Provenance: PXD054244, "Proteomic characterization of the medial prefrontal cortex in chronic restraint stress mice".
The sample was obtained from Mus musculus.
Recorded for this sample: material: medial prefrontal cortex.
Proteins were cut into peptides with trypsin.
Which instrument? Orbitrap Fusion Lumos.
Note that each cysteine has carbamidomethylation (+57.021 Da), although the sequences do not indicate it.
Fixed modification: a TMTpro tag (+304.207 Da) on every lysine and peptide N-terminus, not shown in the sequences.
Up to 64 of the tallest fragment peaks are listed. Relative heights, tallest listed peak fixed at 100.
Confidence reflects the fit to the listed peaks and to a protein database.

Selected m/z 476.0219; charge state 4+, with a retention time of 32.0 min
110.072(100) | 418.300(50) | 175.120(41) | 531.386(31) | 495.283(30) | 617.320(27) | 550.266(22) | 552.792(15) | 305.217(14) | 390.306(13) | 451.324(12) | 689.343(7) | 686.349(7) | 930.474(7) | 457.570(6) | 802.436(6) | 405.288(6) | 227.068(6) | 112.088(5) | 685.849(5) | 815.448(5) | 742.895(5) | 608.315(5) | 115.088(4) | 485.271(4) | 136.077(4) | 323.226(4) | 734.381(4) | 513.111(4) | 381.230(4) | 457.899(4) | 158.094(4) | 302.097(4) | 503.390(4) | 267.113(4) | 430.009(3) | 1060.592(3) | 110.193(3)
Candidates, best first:
- LIHEDGIIRPYDR, probability 0.99
Modifications: only the fixed ones; Backbone bonds with an ion: 8 of 12; Taxon: Mus musculus
Marked peaks:
immonium H: 110.072
b1: 418.300
y1: 175.120
b2: 531.386
y8++: 495.283
y10++: 617.320
y4: 550.266
y9++: 552.792
tag ion: 305.217
a1: 390.306
y5-NH3: 689.343
y11++ iso1: 686.349
y11+++: 457.570
immonium R-NH3: 112.088
y11++: 685.849
y10-H2O++: 608.315
b6++: 485.271
immonium Y: 136.077
y1-NH3: 158.094
a2: 503.390
int HE: 267.113